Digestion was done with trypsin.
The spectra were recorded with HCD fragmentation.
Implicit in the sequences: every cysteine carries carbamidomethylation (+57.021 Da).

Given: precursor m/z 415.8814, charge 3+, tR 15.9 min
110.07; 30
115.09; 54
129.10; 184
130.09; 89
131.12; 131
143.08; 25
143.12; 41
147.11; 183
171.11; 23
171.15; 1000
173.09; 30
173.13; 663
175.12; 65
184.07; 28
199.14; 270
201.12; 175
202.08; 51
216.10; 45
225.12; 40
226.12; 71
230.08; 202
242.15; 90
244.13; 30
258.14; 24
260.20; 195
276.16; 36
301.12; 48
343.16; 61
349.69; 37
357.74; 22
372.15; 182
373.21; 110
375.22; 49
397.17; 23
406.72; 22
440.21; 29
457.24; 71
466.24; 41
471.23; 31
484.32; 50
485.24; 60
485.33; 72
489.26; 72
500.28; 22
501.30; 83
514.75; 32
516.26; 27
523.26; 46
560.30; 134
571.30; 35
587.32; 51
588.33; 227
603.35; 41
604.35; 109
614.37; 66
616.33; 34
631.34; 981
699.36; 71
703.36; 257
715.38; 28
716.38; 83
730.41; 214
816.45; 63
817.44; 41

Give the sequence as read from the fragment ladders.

The precursor ion (m/z 415.8814, charge 3+) has a neutral mass of 1244.622 Da.

From a start of water plus a proton (19.018), the y ions read from the C-terminal end:
y1 147.11: +128.09 = K
y2 276.16: +129.05 = E
y3 373.21: +97.05 = P
y4 501.30: +128.09 = K
y5 616.33: +115.03 = D
y6 703.36: +87.03 = S
y7 816.45: +113.09 = L/I
From the final y ion to the whole peptide (MH+): 429.18 = unidentified residues

What the steps support is [gap 429.18]LSDKPEK; they leave the rest open. Each L may be isoleucine.

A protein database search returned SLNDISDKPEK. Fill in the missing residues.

Gap 429.18 -> SLND (429.186)
Whole peptide: calculated 1244.625 Da, measured 1244.622.

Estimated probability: 99%
Annotated peaks:
* 129.10 = y(1)-H2O
* 130.09 = y(1)-NH3
* 147.11 = y(1)
* 173.13 = a(2)
* 201.12 = b(2)
* 242.15 = y(4)-H2O²⁺
* 258.14 = y(2)-H2O
* 276.16 = y(2)
* 343.16 = internal-LND
* 373.21 = y(3)
* 466.24 = y(8)²⁺
* 501.30 = y(4)
* 514.75 = y(9)-NH3²⁺
* 523.26 = y(9)²⁺
* 616.33 = y(5)
* 703.36 = y(6)
* 816.45 = y(7)